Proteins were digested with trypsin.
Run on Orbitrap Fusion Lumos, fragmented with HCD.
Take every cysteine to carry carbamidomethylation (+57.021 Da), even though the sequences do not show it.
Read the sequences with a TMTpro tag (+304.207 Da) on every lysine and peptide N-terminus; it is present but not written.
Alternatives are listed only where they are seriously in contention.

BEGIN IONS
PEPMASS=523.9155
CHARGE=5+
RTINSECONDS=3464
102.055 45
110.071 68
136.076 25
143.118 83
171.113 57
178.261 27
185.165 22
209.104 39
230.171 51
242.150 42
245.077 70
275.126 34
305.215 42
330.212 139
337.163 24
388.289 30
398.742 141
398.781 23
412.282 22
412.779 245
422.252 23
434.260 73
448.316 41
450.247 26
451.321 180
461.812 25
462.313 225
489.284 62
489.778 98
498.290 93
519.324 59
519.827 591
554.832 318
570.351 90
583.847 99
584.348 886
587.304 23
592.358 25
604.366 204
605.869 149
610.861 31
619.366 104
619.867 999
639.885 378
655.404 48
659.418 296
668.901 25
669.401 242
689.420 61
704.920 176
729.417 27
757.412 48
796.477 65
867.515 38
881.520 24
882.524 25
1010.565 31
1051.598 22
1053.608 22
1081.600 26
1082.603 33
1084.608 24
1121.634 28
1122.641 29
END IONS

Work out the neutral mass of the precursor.
M = (m/z − 1.00728) × 5 = 2614.541 Da.

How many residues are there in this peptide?
16 residues long.

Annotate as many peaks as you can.
y(1) at 451.321 | y(3) at 659.418 | y(3)^2 at 330.212 | y(4) at 796.477 | y(4)^2 at 398.742 | y(5) at 867.515 | y(5)^2 at 434.260 | y(6)^2 at 498.290 | y(7)^2 at 554.832 | y(8)^2 at 604.366 | y(9)^2 at 639.885 | y(10)^2 at 689.420 | b(2)^2 at 412.779 | b(3)^2 at 462.313 | b(4)^2 at 519.827 | b(5)^2 at 584.348 | b(6)^2 at 619.867 | b(7)^2 at 669.401 | b(8)^2 at 704.920 | y(6)-NH3^2 at 489.778 | b(6)-H2O^2 at 610.861 | int(AV-CO) at 143.118 | int(AV) at 171.113 | int(AH) at 209.104 | int(LQ) at 242.150 | int(DE) at 245.077 | int(HH) at 275.126 | int(QAH) at 337.163 | int(LQAH) at 450.247 | imm E at 102.055 | imm H at 110.071 | tag ion at 305.215

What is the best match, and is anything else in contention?
  SKVDEAVAVLQAHHAK: high

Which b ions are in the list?
b2, b3, b4, b5, b6, b7 and b8.

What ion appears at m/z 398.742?
Ion: y(4)^2. m/z: 398.742. Corresponds to the last 4 residues (HHAK), charge 2+.

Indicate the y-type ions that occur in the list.
y1, y3, y4, y5, y6, y7, y8, y9 and y10.